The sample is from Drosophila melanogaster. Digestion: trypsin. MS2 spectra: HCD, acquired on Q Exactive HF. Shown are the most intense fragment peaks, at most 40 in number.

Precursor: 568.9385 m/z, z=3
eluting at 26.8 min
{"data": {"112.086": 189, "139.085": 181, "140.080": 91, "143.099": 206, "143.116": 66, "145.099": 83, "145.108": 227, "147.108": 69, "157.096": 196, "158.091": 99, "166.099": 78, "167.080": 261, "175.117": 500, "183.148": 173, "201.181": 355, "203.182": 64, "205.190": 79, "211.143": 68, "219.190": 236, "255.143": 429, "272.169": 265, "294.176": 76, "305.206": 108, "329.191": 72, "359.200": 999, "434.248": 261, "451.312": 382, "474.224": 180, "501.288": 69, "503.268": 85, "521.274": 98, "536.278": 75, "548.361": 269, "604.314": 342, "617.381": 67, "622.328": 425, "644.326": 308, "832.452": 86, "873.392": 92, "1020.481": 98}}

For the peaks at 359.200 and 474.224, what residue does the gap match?
gap=115.024; residue=aspartate (D); residue mass=115.027

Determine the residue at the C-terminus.
Arginine, written R.

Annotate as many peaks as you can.
| m/z | ion |
|---|---|
| 175.117 | y1 |
| 272.169 | y2 |
| 359.200 | y3 |
| 474.224 | y4 |
| 644.326 | y6 |
| 873.392 | y9 |
| 1020.481 | y10 |
| 158.091 | y1-NH3 |
| 255.143 | y2-NH3 |
| 294.176 | b3-H3PO4++ |
| 536.278 | precursor-H3PO4+++ |
| 112.086 | imm(R-NH3) |

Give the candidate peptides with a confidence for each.
  [+304.2054]-RGS[+79.9663]FGGDGLDSPR, secure

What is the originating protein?
Uncharacterized protein (Dmel\CG2871, Q9W4G9), residues 147 to 159.

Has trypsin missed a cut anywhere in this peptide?
Yes, 1; the enzyme did not cut after R1.

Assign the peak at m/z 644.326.
Peak at m/z 644.326, assigned y6: the last 6 residues (GLDSPR), charge 1+.